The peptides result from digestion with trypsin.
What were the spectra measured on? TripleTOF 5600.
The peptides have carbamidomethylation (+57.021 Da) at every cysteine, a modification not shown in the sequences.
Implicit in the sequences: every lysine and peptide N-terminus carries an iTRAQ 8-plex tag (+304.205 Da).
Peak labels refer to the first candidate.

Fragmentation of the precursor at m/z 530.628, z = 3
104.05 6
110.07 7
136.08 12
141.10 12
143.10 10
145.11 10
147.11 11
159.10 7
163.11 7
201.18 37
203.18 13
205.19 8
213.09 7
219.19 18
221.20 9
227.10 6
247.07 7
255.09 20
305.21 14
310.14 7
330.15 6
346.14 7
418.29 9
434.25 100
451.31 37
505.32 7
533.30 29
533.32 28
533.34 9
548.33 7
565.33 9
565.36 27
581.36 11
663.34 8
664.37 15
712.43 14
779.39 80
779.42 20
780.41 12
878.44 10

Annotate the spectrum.
451.31: y1, 565.36: y2, 712.43: y3, 434.25: b1, 533.32: b2, 664.37: b3, 779.39: b4, 548.33: y2-NH3, 505.32: a2, 247.07: MD internal, 346.14: VMD internal, 104.05: immonium M

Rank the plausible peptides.
EVMDVFNK
Assignment confidence: 0.99